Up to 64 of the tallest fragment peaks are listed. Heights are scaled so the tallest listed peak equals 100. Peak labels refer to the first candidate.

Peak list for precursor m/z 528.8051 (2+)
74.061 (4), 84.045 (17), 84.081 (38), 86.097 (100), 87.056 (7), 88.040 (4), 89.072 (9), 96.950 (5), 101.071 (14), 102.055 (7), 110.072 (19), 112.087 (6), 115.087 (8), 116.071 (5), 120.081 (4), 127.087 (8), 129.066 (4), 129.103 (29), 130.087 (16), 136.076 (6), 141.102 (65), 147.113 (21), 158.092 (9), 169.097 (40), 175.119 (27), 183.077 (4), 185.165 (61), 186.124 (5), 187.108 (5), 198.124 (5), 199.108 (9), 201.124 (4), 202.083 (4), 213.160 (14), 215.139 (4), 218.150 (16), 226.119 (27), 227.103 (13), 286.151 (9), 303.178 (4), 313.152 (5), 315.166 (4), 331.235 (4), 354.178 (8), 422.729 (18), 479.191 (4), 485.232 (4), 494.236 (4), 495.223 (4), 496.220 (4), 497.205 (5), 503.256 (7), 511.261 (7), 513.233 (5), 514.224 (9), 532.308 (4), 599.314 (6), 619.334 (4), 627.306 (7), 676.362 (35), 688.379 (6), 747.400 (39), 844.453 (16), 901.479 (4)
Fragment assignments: 147.113: y1, 218.150: y2, 331.235: y3, 532.308: y5, 676.362: y7, 747.400: y8, 844.453: y9, 422.729: y9^2, 213.160: b2, 129.103: y1-H2O, 130.087: y1-NH3, 201.124: y2-NH3, 185.165: a2, 101.071: internal AG-CO, 129.066: internal AG, 141.102: internal PA-CO, 169.097: internal PA, 202.083: internal SN, 226.119: internal PAG, 313.152: internal PAGS, 315.166: internal SNL, 514.224: internal PAGSSN, 84.081: immonium K-NH3, 86.097: immonium L/I, 87.056: immonium N
Putative IDs:
* VLPAGSSNLAK - 0.50
* VIPAGSSNLAK - 0.50
The I/L forms fit the peaks equally well.
Measured neutral mass: 1055.596 Da

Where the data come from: Peptides were produced with trypsin as the protease. Fragmentation mode: HCD.